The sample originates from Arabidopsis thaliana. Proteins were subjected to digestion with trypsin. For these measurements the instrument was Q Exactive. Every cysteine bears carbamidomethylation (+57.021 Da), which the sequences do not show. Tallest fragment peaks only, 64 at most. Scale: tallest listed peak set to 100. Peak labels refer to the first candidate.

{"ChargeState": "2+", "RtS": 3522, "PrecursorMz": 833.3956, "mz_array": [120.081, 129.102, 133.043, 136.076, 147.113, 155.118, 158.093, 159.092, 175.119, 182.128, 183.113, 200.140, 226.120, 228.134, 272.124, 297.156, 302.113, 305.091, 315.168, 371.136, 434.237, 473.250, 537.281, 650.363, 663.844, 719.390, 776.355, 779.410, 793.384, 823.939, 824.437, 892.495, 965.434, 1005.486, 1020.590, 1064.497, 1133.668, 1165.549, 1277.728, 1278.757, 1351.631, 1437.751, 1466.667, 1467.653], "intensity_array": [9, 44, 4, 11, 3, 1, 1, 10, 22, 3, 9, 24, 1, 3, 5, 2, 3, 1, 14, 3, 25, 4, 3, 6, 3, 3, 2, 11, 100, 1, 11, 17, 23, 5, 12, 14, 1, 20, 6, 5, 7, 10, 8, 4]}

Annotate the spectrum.
175.119 is y1, 434.237 is y4, 793.384 is y7, 965.434 is y9, 1064.497 is y10, 1165.549 is y11, 1351.631 is y12, 1466.667 is y13, 200.140 is b2, 315.168 is b3, 158.093 is y1-NH3, 776.355 is y7-NH3, 182.128 is b2-H2O, 183.113 is b2-NH3, 297.156 is b3-H2O, 272.124 is internal VGD, 302.113 is internal DW, 120.081 is Imm-F, 159.092 is Imm-W

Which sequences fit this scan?
AKDWTVGDPFDSTAR
Match confidence: 99%
Competing matches: none found
Probable second peptide in the scan: QVCGSLKLELAQYR, 2+, precursor 832.94. Ions: 228.134 is b2, 537.281 is y4, 650.363 is y5, 779.410 is y6, 892.495 is y7, 1020.590 is y8, 1133.668 is y9, 1277.728 is y11, 1437.751 is y12